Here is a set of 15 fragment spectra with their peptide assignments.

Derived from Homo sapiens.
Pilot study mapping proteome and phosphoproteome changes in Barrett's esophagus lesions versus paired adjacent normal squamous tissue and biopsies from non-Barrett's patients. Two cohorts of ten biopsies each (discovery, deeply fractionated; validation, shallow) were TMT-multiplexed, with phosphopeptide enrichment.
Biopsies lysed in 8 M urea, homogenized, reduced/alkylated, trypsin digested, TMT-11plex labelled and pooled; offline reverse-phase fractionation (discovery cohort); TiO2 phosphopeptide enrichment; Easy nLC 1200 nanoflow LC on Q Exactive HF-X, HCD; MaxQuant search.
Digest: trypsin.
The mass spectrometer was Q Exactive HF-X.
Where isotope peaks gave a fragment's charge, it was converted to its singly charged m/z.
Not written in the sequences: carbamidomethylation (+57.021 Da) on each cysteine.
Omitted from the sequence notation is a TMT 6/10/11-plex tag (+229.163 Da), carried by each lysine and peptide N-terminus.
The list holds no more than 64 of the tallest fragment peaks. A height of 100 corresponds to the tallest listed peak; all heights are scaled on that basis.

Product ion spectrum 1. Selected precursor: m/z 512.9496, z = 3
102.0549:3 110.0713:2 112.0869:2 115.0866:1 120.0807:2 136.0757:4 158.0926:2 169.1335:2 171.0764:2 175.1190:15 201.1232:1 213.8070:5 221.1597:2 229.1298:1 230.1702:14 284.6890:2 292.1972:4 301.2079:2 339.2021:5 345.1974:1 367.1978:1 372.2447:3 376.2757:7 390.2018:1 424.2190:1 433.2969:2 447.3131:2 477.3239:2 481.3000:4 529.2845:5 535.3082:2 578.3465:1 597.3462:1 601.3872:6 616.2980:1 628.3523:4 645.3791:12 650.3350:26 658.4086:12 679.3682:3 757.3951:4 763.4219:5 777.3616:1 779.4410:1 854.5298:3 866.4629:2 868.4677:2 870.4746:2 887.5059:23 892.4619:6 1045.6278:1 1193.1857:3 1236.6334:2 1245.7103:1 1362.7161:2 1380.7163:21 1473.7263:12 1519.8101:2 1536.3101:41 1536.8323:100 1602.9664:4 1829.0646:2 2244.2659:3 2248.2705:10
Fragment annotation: imm. E 102.0549, imm. R-NH3 112.0869, imm. Y 136.0757, y1-NH3 158.0926, y1 175.1190, whole tag 230.1702, b1 301.2079, b2 372.2447, y4-NH3 529.2845, b3 535.3082, y5-NH3 628.3523, y5 645.3791, b4 650.3350, y6-NH3 757.3951, b5 763.4219, y7-NH3 870.4746, y7 887.5059, b6 892.4619, y10 1236.6334, b10 1362.7161, prec 1536.8323
Top hit: AAYDIEVNTRR (0.99)

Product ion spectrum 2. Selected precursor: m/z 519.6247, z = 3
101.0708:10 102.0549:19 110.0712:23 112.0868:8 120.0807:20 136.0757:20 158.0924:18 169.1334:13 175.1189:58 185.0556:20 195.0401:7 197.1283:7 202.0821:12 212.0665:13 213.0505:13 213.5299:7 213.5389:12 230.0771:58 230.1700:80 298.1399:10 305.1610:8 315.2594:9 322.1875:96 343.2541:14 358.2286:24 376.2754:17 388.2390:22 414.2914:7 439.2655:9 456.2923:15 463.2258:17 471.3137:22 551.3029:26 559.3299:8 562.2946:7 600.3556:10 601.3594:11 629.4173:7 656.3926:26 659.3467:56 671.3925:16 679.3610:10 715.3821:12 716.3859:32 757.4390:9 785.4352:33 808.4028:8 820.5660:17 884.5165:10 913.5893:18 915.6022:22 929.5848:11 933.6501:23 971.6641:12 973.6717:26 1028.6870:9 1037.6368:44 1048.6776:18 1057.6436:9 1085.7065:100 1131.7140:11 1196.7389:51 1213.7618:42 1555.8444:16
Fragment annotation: imm. Q 101.0708, imm. E 102.0549, imm. R-NH3 112.0868, y1-NH3 158.0924, y1 175.1189, whole tag 230.1700, b1 358.2286, y4 463.2258, b2 471.3137, y5 562.2946, b4 656.3926, y6 659.3467, a5 757.4390, b5 785.4352
Top hit: QIANEIPVSSNR (0.99)

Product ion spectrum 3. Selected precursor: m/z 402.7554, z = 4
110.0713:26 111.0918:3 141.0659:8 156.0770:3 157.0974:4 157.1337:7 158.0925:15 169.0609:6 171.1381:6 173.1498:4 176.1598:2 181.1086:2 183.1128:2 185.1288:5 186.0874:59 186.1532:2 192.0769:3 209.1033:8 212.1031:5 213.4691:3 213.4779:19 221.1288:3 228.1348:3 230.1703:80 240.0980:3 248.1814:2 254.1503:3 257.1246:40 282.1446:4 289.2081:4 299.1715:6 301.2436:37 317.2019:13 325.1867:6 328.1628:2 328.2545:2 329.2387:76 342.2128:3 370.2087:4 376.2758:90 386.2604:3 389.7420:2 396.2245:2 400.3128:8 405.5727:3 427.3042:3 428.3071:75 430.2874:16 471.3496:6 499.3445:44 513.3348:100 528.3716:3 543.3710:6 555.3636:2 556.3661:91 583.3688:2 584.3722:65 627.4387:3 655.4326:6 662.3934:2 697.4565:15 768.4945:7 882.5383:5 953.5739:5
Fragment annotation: imm. H 110.0713, int. GV 157.0974, int. AL-CO 157.1337, int. AN-CO 158.0925, int. AH-CO 181.1086, int. AL 185.1288, int. AN 186.0874, int. AH 209.1033, int. VAG 228.1348, whole tag 230.1703, int. ANA 257.1246, int. NAL 299.1715, a1 301.2436, b1 329.2387, int. ANAL 370.2087, y1 376.2758, a2 400.3128, b2 428.3071, a3 471.3496, b3 499.3445, y2 513.3348, a4 528.3716, b4 556.3661, y3 584.3722, a5 627.4387, b5 655.4326, y4 697.4565, y5 768.4945, y6 882.5383, y7 953.5739
Top hit: VVAGVANALAHK (0.99)

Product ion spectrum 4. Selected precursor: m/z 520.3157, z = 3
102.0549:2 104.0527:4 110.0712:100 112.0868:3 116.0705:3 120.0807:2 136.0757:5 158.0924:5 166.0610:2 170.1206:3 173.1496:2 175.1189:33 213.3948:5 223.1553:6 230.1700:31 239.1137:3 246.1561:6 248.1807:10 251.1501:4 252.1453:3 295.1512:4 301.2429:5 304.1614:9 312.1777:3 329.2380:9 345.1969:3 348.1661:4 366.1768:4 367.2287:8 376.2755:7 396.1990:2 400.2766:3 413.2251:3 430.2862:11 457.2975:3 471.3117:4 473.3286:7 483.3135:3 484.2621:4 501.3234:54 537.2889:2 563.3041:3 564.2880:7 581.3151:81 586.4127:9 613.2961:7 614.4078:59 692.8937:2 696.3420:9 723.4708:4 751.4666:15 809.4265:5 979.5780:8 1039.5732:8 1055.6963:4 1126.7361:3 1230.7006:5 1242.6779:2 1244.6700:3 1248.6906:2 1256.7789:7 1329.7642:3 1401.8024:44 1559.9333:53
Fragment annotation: imm. E 102.0549, imm. R-NH3 112.0868, y1-NH3 158.0924, y1 175.1189, whole tag 230.1700, a1 301.2429, y2 304.1614, b1 329.2380, b2 400.2766, b3 471.3117, b6 1055.6963, b7 1126.7361, y9 1230.7006
Top hit: VAALNKAEER (0.90)

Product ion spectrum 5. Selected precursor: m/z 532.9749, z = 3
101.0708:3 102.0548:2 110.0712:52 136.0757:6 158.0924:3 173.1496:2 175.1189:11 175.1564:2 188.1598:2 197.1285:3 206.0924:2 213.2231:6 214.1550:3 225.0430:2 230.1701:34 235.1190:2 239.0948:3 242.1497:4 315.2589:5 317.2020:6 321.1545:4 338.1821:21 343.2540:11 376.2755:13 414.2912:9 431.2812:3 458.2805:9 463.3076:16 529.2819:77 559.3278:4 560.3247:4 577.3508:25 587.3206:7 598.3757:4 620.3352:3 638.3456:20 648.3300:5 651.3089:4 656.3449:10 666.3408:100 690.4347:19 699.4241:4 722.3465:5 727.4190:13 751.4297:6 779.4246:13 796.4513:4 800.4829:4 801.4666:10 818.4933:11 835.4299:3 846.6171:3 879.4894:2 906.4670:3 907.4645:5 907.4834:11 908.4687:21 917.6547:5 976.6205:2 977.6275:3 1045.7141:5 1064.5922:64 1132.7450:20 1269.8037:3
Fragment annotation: imm. Q 101.0708, imm. H 110.0712, int. IQ-CO 214.1550, whole tag 230.1701, int. IQ 242.1497, b1 317.2020, y1 376.2755, y2 463.3076, b3 529.2819, y3-NH3 560.3247, y3 577.3508, a4 638.3456, b4-H2O 648.3300, b4 666.3408, y4 690.4347, a5 751.4297, b5 779.4246, y5-H2O 800.4829, y5-NH3 801.4666, y5 818.4933, a6 879.4894, b6 907.4834
Top hit: SPDHIQLNSK (0.99)

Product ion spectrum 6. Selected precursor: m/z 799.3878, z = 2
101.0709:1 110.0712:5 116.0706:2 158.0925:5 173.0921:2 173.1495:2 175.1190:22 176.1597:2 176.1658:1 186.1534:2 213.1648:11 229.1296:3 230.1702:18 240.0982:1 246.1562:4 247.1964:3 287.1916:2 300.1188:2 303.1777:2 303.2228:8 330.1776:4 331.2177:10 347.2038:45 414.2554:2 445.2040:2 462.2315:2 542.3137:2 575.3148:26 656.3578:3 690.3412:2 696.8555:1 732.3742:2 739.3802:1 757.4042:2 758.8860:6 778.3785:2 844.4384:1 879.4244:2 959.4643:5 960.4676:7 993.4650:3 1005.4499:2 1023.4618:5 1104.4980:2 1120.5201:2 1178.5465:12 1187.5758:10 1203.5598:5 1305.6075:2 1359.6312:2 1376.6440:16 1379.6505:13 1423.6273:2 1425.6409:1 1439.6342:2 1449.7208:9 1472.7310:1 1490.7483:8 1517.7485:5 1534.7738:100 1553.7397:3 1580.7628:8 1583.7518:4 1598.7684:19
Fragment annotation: imm. Q 101.0709, y1-NH3 158.0925, y1 175.1190, y2-NH3 229.1296, whole tag 230.1702, y2 246.1562, a1 303.2228, y3-NH3 330.1776, b1 331.2177, y3 347.2038, b2-CH4SO 414.2554, y4-NH3 445.2040, y4 462.2315, b3-CH4SO 542.3137, y5 575.3148, b4-CH4SO 656.3578, y6 690.3412, b5-CH4SO 757.4042, b6-CH4SO 844.4384, b7-CH4SO 959.4643, b7-H2O 1005.4499, b7 1023.4618, y10 1120.5201, b9-CH4SO 1187.5758, y11-CH4SO 1203.5598
Top hit: TM[+15.9949]QNTSDLDTAR (0.99)

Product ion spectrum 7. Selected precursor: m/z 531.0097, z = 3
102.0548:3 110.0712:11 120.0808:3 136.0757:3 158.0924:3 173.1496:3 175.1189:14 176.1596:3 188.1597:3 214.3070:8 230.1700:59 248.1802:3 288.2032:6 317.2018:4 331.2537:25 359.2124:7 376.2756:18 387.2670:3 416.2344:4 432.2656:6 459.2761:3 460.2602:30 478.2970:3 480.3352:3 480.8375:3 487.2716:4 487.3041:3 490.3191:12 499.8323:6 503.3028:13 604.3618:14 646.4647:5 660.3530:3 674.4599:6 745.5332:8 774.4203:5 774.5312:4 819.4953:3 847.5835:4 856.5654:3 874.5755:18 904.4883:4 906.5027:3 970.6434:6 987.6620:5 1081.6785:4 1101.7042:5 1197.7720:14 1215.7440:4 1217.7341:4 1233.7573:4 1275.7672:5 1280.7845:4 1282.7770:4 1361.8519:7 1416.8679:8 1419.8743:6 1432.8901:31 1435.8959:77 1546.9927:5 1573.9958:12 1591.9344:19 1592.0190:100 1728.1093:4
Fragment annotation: whole tag 230.1700, b1 317.2018, y1 376.2756, b3 2+ 387.2670, y2 490.3191, y3 604.3618, a2 646.4647, b2 674.4599, a3 745.5332, b4-H2O 856.5654, b4 874.5755, b5 987.6620, b6 1101.7042, b7 1215.7440
Top hit: SKVTINNK (0.99)

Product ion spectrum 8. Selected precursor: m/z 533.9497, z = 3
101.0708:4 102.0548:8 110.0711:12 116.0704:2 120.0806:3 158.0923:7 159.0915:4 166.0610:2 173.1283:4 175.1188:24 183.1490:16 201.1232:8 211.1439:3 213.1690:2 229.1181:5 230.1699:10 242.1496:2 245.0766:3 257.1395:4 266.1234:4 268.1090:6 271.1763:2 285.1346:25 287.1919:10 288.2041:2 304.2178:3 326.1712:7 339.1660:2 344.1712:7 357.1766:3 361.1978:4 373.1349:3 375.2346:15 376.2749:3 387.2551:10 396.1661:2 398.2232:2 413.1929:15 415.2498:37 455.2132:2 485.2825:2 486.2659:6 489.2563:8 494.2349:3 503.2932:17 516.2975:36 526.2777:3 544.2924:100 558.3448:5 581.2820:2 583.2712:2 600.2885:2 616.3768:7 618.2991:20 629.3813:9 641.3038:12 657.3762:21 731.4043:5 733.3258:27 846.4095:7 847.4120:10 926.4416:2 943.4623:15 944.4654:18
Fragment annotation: imm. Q 101.0708, imm. E 102.0548, y1-NH3 158.0923, imm. W 159.0915, y1 175.1188, int. LP-CO 183.1490, int. LD-CO 201.1232, int. LP 211.1439, int. LD 229.1181, whole tag 230.1699, int. DE 245.0766, b1 287.1919, int. PLD 326.1712, y2-NH3 344.1712, y2 361.1978, int. DEQ 373.1349, a2 387.2551, b2-NH3 398.2232, b2 415.2498, int. PLDE 455.2132, y3 489.2563, a3 516.2975, b3-H2O 526.2777, b3 544.2924, int. PLDEQ 583.2712, y4-H2O 600.2885, y4 618.2991, a4 629.3813, b4 657.3762, y5 733.3258, y6 846.4095, y7-NH3 926.4416, y7 943.4623, y7 iso1 944.4654
Top hit: GQELPLDEQWR (0.99)

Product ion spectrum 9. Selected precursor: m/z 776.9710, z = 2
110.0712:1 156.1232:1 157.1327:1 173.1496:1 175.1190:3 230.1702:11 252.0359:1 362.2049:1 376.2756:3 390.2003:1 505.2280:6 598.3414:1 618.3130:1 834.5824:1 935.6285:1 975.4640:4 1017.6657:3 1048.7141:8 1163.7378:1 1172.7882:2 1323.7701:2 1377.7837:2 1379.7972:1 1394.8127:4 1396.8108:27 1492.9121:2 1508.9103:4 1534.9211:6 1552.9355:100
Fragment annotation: whole tag 230.1702, a1 362.2049, y1 376.2756, b1 390.2003, b2 505.2280, b3 618.3130, y3 834.5824, y4 935.6285, y5 1048.7141, y6 1163.7378, prec 1552.9355
Top hit: CDLTTKK (0.90)

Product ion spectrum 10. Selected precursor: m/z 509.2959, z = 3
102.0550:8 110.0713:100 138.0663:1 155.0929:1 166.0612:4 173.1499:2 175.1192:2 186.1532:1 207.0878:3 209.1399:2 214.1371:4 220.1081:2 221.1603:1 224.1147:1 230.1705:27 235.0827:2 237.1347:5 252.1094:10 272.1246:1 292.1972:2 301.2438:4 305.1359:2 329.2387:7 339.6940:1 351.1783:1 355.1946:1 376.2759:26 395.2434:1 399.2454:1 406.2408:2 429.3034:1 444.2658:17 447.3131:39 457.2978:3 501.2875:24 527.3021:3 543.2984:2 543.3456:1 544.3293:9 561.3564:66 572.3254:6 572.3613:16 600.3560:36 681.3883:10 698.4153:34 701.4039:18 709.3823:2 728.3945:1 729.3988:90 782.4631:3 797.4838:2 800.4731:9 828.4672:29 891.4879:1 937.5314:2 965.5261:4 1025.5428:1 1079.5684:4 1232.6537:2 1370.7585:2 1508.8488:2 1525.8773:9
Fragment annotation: whole tag 230.1705, a1 301.2438, b1 329.2387, y1 376.2759, a2 429.3034, y2 447.3131, b2 457.2978, y3-H2O 544.3293, b8 1079.5684, prec 1525.8773
Top hit: VQPQQPGDAK (0.90)

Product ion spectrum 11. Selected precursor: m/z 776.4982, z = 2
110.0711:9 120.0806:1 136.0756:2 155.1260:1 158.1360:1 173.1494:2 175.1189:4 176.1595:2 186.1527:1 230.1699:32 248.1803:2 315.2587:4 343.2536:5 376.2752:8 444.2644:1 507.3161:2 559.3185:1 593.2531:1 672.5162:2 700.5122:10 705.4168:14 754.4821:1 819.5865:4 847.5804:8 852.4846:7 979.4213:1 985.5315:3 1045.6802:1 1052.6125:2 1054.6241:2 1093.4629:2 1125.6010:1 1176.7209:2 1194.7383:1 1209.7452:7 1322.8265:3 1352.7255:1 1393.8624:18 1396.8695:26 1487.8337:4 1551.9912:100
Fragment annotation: imm. F 120.0806, whole tag 230.1699, a1 315.2587, b1 343.2536, y1 376.2752, y2 507.3161, a2 672.5162, b2 700.5122, y4 705.4168, a3 819.5865, b3 847.5804, y5 852.4846, b5 1045.6802, b6 1176.7209, y6 1209.7452, prec 1551.9912
Top hit: IKFPTMK (0.98)

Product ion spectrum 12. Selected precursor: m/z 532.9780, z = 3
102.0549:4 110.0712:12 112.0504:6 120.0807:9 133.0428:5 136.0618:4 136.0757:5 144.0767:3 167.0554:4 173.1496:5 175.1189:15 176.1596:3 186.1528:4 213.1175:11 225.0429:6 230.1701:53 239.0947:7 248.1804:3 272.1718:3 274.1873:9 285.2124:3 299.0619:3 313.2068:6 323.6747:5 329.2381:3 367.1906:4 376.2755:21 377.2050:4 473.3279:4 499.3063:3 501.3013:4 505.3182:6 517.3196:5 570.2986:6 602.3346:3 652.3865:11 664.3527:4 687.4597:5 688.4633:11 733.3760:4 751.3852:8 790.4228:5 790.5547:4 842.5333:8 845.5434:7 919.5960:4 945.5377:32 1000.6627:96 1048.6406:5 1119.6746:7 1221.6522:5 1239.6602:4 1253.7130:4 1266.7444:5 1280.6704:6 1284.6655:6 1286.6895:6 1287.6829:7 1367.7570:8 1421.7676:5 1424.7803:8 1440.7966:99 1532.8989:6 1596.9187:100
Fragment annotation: imm. E 102.0549, imm. F 120.0807, whole tag 230.1701, y1 376.2755, y2 505.3182, y3 652.3865, b4 945.5377, b6 1221.6522, y6 1253.7130, prec 1596.9187
Top hit: NKEDFEK (0.90)

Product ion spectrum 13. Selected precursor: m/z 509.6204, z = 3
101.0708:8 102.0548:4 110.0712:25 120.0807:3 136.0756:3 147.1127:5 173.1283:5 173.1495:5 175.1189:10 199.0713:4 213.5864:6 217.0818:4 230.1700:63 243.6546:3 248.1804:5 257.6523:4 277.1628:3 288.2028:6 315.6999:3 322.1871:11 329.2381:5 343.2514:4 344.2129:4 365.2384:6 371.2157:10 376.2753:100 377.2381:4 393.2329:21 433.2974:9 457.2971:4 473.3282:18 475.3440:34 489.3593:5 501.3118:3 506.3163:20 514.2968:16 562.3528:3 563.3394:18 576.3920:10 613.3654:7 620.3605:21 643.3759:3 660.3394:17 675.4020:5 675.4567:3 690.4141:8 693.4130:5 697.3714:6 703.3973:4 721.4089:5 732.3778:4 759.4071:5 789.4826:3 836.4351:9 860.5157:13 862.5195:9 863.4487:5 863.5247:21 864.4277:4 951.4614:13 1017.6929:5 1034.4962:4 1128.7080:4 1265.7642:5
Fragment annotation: imm. Y 136.0756, int. TD-H2O 199.0713, int. TD 217.0818, whole tag 230.1700, a1 365.2384, y1 376.2753, b1 393.2329, y2 475.3440, b2 506.3163, b3 563.3394, y3 576.3920, b4 620.3605, a5 693.4130, b5-H2O 703.3973, b5 721.4089, b6 836.4351, b7 951.4614, b8-H2O 1034.4962
Top hit: YLGGTDDTVK (0.99)

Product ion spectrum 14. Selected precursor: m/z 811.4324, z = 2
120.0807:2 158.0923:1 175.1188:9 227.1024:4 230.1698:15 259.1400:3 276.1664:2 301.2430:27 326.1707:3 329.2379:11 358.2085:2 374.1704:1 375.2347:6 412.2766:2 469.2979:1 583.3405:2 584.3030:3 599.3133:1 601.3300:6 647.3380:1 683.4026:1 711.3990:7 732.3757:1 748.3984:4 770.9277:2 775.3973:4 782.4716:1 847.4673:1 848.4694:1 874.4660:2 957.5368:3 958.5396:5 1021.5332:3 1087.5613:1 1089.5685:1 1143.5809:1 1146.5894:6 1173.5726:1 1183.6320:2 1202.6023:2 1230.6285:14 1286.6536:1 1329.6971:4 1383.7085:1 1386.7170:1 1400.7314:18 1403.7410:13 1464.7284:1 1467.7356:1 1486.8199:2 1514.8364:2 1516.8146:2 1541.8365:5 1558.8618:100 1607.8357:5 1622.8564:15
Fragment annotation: imm. F 120.0807, y1-NH3 158.0923, y1 175.1188, whole tag 230.1698, y2-NH3 259.1400, y2 276.1664, a1 301.2430, int. PEV 326.1707, b1 329.2379, y3-NH3 358.2085, int. FPE 374.1704, y3 375.2347, b2-CH4SO 412.2766, b3-CH4SO 469.2979, b4-CH4SO 583.3405, y5-NH3 584.3030, y5 601.3300, b4 647.3380, b5-CH4SO 711.3990, y6 748.3984, b5 775.3973, y7 847.4673, y7 iso1 848.4694, b6 874.4660, b7-CH4SO 957.5368, b7 1021.5332, y9 1089.5685, y10 1146.5894, b9-CH4SO 1183.6320
Top hit: VM[+15.9949]GNQVFPEVTR (0.99)

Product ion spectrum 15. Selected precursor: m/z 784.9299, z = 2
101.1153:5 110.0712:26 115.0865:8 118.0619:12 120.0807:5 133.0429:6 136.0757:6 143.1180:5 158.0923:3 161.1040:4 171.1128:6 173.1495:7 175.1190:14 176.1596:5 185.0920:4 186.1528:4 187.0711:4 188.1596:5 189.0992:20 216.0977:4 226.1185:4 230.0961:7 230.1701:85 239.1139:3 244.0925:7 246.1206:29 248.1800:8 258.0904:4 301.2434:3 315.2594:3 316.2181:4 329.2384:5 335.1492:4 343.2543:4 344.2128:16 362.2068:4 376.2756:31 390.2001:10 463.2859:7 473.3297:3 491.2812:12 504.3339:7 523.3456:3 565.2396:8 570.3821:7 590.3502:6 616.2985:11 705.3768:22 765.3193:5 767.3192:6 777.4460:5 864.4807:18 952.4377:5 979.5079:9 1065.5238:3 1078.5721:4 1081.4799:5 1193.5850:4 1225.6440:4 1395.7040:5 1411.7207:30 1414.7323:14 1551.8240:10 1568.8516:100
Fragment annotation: imm. F 120.0807, imm. C(cam) 133.0429, whole tag 230.1701, a1 316.2181, b1 344.2128, y1 376.2756, a2 463.2859, b2 491.2812, y2 504.3339, b3 590.3502, b4 705.3768, y4 777.4460, y5 864.4807, b6 952.4377, y6 979.5079, b7 1065.5238, y7 1078.5721, b8 1193.5850, y8 1225.6440, prec 1568.8516
Top hit: NFVDSCLQK (0.99)